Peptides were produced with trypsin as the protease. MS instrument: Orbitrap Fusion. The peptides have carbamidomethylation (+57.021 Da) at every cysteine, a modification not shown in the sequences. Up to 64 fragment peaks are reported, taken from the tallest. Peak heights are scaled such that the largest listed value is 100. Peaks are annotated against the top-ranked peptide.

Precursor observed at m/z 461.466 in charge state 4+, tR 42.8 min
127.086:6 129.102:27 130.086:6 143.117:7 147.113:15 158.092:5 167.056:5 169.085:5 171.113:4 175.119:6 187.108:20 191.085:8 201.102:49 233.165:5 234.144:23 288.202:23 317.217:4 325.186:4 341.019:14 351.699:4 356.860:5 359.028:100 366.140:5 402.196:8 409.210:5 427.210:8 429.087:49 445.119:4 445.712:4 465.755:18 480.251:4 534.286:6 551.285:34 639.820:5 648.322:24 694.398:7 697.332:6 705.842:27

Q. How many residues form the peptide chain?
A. Number of residues: 16.

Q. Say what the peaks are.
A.
ion	m/z
y_1-NH3	158.092
y_1	175.119
a_2	191.085
y_2	288.202
y_5^2	351.699
y_6^2	409.210
y_7^2	465.755
y_8^2	534.286
y_11-NH3^2	639.820
y_11^2	648.322
y_12-NH3^2	697.332
y_12^2	705.842

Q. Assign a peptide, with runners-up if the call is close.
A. M(ox)ADVDGNGHIDREELR
Certainty: near certain

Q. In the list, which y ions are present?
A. y1, y2, y5, y6, y7, y8, y11 and y12.

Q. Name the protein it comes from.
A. Calmodulin (CHLRE_03g202950v5, A0A2K3DZB3), residues 60 to 75.

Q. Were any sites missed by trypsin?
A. 1 (after R12).

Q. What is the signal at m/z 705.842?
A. The signal at m/z 705.842 corresponds to y_12^2, namely the last 12 residues (DGNGHIDREELR), charge 2+.